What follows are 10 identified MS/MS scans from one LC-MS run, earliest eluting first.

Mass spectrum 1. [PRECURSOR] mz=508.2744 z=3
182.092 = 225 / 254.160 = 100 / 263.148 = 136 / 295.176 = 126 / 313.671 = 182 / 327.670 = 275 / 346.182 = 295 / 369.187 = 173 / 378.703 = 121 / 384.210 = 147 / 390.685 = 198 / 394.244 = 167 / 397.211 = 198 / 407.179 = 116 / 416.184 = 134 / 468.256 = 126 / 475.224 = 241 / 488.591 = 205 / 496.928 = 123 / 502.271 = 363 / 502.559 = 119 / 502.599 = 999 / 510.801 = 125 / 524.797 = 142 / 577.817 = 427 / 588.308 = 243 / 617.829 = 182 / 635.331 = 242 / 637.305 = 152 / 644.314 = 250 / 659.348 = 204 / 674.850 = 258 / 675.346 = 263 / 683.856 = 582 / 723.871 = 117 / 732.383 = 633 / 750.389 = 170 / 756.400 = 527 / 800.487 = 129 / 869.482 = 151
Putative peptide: RPDRELPAIEGNR (firm, 99%)
Precursor error: +0.1 ppm
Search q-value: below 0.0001
Species: Chaetomium thermophilum
Observed mass: 1521.801 Da
Peak assignments: 502.599 [precursor-NH3^3], 683.856 [y12^2], 756.400 [y7], 577.817 [y10^2], 502.271 [precursor-H2O^3], 346.182 [y3], 327.670 [b5^2], 675.346 [y12-NH3^2], 674.850 [b12^2], 588.308 [y5], 635.331 [y11^2], 475.224 [y4], 659.348 [y6], 617.829 [b11^2], 369.187 [b3], 750.389 [b6-NH3], 637.305 [b5-NH3], 869.482 [y8], 384.210 [b6^2], 524.797 [b9^2], 263.148 [b4^2], 468.256 [b8^2], 378.703 [y7^2], 254.160 [b2]

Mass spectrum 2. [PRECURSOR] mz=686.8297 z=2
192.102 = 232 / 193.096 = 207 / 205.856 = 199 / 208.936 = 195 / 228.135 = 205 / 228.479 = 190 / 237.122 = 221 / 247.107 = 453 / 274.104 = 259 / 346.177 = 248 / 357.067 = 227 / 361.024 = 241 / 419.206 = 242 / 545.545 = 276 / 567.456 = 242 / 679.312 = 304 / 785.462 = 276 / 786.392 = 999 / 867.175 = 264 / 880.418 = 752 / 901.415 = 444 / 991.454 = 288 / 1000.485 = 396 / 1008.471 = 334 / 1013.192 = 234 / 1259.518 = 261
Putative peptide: TDGVVDPSPAC[Carbamidomethyl]VR (good, 90%)
Precursor error: -0.3 ppm
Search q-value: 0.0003
Species: Chaetomium thermophilum
Observed mass: 1371.645 Da
Peak assignments: 786.392 [y7], 901.415 [y8], 1000.485 [y9], 274.104 [b3]

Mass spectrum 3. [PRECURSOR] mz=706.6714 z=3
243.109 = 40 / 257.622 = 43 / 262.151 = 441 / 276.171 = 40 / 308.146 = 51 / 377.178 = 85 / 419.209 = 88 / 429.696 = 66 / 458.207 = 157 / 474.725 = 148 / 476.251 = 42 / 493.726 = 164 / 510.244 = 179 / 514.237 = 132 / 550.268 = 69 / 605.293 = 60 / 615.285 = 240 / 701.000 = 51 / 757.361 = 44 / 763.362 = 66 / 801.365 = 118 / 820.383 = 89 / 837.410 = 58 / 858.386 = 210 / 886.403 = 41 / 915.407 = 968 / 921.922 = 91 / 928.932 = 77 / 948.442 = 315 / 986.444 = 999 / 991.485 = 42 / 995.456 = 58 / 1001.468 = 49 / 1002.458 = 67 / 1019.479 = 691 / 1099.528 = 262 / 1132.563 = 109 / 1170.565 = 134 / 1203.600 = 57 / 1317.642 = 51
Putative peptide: KFAEETGGQALAGGWTHDSR (firm, 99%)
Precursor error: -0.1 ppm
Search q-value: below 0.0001
Species: Chaetomium thermophilum
Observed mass: 2116.992 Da
Peak assignments: 986.444 [y9], 915.407 [y8], 1019.479 [b10], 262.151 [y2], 948.442 [b9], 1099.528 [y10], 615.285 [y5], 858.386 [y7], 510.244 [b10^2], 493.726 [y9^2], 458.207 [y8^2], 474.725 [b9^2], 1170.565 [y11], 514.237 [y4], 801.365 [y6], 1132.563 [b11], 921.922 [y18^2], 820.383 [b8], 377.178 [y3], 928.932 [b18^2], 550.268 [y10^2], 1002.458 [b10-NH3], 429.696 [y7^2], 763.362 [b7], 605.293 [b5], 995.456 [y19^2], 1203.600 [b12], 1317.642 [b14], 308.146 [y5^2], 701.000 [precursor-NH3^3], 1001.468 [b10-H2O], 757.361 [y15^2], 257.622 [y4^2], 476.251 [b4], 991.485 [a10], 886.403 [y17^2], 243.109 [internal GGQ], 276.171 [b2]

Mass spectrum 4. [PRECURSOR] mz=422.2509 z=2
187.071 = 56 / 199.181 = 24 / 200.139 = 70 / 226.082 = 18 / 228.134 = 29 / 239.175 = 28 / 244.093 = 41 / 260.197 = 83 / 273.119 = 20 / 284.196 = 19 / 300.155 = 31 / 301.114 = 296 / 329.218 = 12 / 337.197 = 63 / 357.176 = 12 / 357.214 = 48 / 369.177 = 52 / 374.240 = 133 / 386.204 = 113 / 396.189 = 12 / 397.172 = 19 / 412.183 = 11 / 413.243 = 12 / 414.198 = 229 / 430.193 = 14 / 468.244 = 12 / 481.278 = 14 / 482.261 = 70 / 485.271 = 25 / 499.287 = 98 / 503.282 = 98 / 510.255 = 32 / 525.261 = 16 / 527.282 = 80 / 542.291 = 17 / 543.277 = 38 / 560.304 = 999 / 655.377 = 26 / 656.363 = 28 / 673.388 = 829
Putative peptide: GLLGENIK (firm, 99%)
Precursor error: +1.3 ppm
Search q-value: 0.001
Species: Chaetomium thermophilum
Observed mass: 842.487 Da
Peak assignments: 560.304 [y5], 673.388 [y6], 301.114 [internal GEN], 414.198 [internal LGEN], 374.240 [y3], 503.282 [y4], 260.197 [y2], 200.139 [internal NI-CO], 337.197 [y6^2], 187.071 [internal GE], 357.214 [y3-NH3], 244.093 [internal EN], 543.277 [y5-NH3], 300.155 [internal LGE], 228.134 [internal NI], 656.363 [y6-NH3], 655.377 [y6-H2O], 485.271 [y4-H2O], 284.196 [b3], 226.082 [internal EN-H2O], 542.291 [y5-H2O], 357.176 [internal ENI], 413.243 [precursor-H2O^2]

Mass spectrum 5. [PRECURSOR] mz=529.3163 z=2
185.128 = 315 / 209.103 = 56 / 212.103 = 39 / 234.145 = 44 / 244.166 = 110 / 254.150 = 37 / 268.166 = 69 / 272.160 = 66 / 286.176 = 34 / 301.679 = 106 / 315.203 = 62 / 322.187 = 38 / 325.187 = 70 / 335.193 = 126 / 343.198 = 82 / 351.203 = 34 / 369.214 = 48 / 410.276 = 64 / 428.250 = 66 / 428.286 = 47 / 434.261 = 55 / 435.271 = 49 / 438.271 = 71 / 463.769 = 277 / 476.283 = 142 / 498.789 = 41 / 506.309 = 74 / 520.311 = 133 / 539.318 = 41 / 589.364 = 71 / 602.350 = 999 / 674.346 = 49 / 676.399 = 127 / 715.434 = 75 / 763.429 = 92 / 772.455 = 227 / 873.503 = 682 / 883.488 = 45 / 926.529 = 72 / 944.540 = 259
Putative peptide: IATGLPAVTSK (firm, 99%)
Precursor error: +0.1 ppm
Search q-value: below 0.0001
Species: Chaetomium thermophilum
Observed mass: 1056.618 Da
Peak assignments: 602.350 [y6], 873.503 [y9], 185.128 [b2], 463.769 [y10-H2O^2], 944.540 [y10], 772.455 [y8], 520.311 [precursor-H2O^2], 335.193 [y3], 301.679 [y6^2], 343.198 [b4], 715.434 [y7], 926.529 [y10-H2O], 438.271 [b5-H2O], 325.187 [b4-H2O], 268.166 [b3-H2O], 272.160 [internal TGL], 428.250 [y9-H2O^2], 315.203 [a4], 434.261 [y4], 369.214 [internal TGLP], 234.145 [y2], 254.150 [internal TGL-H2O], 286.176 [b3]

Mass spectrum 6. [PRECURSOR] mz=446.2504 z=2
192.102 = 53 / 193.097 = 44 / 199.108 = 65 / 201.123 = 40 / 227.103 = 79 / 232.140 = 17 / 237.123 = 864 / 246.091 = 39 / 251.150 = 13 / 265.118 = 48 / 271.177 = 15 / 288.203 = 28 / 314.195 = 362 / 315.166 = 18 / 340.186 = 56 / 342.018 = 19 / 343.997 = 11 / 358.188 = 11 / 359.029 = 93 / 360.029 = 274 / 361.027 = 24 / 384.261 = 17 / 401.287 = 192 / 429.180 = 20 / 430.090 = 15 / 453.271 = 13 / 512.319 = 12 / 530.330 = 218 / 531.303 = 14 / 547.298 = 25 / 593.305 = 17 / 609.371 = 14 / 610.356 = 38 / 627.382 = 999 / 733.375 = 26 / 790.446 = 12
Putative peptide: TYPELLR (firm, 98%)
Precursor error: +0.1 ppm
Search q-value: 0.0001
Observed mass: 890.486 Da
Peak assignments: 627.382 [y5], 237.123 [a2], 314.195 [y5^2], 530.330 [y4], 401.287 [y3], 227.103 [internal PE], 199.108 [internal PE-CO], 340.186 [internal PEL], 265.118 [b2], 610.356 [y5-NH3], 288.203 [y2], 384.261 [y3-NH3], 271.177 [y2-NH3], 609.371 [y5-H2O], 453.271 [internal PELL], 790.446 [y6], 512.319 [y4-H2O]

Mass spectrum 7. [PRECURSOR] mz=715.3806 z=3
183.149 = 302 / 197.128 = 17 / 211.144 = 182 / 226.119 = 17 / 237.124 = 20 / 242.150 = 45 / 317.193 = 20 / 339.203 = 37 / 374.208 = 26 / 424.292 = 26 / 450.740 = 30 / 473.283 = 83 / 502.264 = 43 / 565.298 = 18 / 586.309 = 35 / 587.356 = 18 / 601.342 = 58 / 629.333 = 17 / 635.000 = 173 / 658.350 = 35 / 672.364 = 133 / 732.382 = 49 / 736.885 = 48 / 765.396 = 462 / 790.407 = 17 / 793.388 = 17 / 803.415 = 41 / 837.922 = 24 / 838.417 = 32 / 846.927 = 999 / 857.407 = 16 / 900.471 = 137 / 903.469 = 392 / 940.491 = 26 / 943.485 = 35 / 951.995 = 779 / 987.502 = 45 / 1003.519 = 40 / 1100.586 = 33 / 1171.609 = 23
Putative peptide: AGLPLYGESRLSPAMQGVAAR (firm, 99%)
Precursor error: -0.4 ppm
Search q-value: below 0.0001
Species: Chaetomium thermophilum
Observed mass: 2143.120 Da
Peak assignments: 846.927 [y16^2], 951.995 [y18^2], 765.396 [y15^2], 903.469 [y17^2], 183.149 [internal LP-CO], 211.144 [internal LP], 635.000 [y18^3], 900.471 [y9], 473.283 [y5], 601.342 [y6], 732.382 [y7], 736.885 [y14^2], 987.502 [y10], 242.150 [b3], 803.415 [y8], 339.203 [b4], 943.485 [y18-NH3^2], 1100.586 [y11], 838.417 [y16-NH3^2], 450.740 [y9^2], 374.208 [internal PLY], 837.922 [y16-H2O^2], 317.193 [y3]

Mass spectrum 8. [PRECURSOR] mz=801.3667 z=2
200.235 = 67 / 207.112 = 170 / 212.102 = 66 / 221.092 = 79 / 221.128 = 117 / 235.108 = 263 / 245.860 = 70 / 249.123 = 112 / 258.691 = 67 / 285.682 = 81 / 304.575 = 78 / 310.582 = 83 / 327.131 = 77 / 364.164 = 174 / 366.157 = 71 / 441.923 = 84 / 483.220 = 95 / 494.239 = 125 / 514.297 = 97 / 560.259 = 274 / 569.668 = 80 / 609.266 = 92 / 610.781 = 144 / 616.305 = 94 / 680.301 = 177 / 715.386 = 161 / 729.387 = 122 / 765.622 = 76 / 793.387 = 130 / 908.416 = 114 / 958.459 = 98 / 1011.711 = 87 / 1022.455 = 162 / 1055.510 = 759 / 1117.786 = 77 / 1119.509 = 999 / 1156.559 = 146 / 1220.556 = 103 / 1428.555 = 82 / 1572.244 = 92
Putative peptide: FSFTPNDIADM[Oxidation]TAR (firm, 99%)
Precursor error: -0.2 ppm
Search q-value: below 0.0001
Species: Chaetomium thermophilum
Observed mass: 1600.719 Da
Peak assignments: 1119.509 [y10], 1055.510 [y10-CH4SO], 560.259 [y10^2], 235.108 [b2], 680.301 [y6], 364.164 [b3-H2O], 207.112 [a2], 1022.455 [y9], 1156.559 [y11-CH4SO], 610.781 [y11^2], 793.387 [y7], 494.239 [y4], 729.387 [y7-CH4SO], 221.128 [internal FT-CO], 908.416 [y8], 249.123 [internal FT], 1220.556 [y11], 958.459 [y9-CH4SO], 483.220 [b4], 616.305 [y6-CH4SO], 609.266 [y5], 327.131 [internal PND], 212.102 [internal PN]

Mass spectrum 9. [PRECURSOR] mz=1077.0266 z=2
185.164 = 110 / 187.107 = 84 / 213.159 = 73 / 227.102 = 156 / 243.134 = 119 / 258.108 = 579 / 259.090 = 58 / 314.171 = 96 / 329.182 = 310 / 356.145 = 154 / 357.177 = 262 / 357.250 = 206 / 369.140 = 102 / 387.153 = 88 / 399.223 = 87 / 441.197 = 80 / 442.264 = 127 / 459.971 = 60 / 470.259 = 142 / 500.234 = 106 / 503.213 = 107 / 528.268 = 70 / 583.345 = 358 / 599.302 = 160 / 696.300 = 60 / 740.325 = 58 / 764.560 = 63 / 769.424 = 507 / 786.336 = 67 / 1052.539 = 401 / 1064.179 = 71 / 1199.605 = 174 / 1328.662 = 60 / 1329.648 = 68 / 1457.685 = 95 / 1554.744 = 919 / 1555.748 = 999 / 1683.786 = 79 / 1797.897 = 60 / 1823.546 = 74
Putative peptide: AADVLEPEEFPADWPEPLK (firm, 99%)
Precursor error: +1.0 ppm
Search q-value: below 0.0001
Species: Chaetomium thermophilum
Observed mass: 2152.039 Da
Peak assignments: 1555.748 [y13+i], 1554.744 [y13], 258.108 [b3], 769.424 [y6], 1052.539 [y9], 583.345 [y5], 329.182 [a4], 357.177 [b4], 357.250 [y3], 1199.605 [y10], 599.302 [b6], 227.102 [internal EP], 356.145 [internal EPE], 470.259 [b5], 442.264 [a5], 243.134 [internal LE], 185.164 [internal VL-CO], 503.213 [internal PEEF], 1457.685 [y12], 399.223 [internal ADVL], 1683.786 [y14], 213.159 [internal VL], 696.300 [internal PADWPE], 259.090 [internal EE]

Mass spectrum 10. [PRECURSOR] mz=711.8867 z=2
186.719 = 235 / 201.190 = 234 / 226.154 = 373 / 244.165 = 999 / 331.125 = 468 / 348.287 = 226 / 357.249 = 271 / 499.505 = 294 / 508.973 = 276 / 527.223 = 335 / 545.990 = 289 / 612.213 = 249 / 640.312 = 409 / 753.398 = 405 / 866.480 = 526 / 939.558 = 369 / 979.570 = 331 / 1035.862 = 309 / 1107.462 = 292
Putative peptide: DSQIILMSFLQK (good, 90%)
Precursor error: +0.0 ppm
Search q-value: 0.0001
Species: Chaetomium thermophilum
Observed mass: 1421.759 Da
Peak assignments: 866.480 [y7], 331.125 [b3], 753.398 [y6], 979.570 [y8]

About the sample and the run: Organism: Thermochaetoides thermophila. Purified complex I reduced with TCEP, alkylated with IAA, digested on S-Trap, C18 desalted; nanoLC on 50 cm C18 column, 45 min gradient, Orbitrap Fusion Lumos data-dependent HCD. The sample: material: purified mitochondrial complex I. The digestion used trypsin. Instrument: Orbitrap Fusion Lumos; fragmentation: HCD.